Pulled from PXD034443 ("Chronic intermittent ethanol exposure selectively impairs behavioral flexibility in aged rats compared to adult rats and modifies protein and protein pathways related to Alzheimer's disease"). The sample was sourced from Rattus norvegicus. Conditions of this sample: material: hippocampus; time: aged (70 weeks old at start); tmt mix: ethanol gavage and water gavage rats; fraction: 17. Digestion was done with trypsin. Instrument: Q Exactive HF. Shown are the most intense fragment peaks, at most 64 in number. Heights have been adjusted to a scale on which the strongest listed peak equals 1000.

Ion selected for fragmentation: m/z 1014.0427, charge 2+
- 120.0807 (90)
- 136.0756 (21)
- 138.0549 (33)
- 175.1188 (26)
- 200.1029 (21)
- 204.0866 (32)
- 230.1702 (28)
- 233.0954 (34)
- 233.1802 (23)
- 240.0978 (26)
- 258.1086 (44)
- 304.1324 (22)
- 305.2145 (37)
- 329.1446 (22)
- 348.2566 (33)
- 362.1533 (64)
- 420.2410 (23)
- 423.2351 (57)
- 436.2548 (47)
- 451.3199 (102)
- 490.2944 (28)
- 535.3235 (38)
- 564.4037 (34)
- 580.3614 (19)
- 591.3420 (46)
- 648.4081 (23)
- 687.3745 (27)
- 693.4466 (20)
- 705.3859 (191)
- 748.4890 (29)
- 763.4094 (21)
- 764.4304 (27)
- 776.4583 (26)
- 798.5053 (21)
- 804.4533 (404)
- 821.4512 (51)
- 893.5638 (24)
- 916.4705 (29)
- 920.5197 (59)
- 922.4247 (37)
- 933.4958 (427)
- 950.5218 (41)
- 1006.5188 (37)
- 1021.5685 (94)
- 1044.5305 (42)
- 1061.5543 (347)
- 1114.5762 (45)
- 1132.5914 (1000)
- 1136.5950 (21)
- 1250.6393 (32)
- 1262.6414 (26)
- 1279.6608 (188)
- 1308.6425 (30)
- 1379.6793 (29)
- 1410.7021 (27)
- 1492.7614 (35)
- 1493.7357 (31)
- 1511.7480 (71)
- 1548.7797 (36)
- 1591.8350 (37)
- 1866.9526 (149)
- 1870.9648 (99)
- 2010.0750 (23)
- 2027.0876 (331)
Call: [TMTpro]-MVIENDLSGLIDFTR (very likely)
Elemental formula: C83[13C]7H148N20[15N]2O28S; Error: -1.0 ppm; Intensity explained: 20%; From protein: Disabled homolog 2-interacting protein (Dab2ip, Q6P730); Residues: 492-506; Taxon: Rattus norvegicus; Order not shown by the fragments: L7-S8, L10-D12, F13-T14
Peak labels:
| m/z | ion |
|---|---|
| 120.0807 | imm(F) |
| 175.1188 | y1 |
| 305.2145 | cleaved tag |
| 423.2351 | y3 |
| 436.2548 | b1 |
| 535.3235 | b2 |
| 648.4081 | b3 |
| 764.4304 | y6 |
| 821.4512 | y7 |
| 1006.5188 | b6 |
| 1021.5685 | y9 |
| 1136.5950 | y10 |
| 1250.6393 | y11 |
| 1379.6793 | y12 |
| 1492.7614 | y13 |
| 1591.8350 | y14 |
| 2027.0876 | p |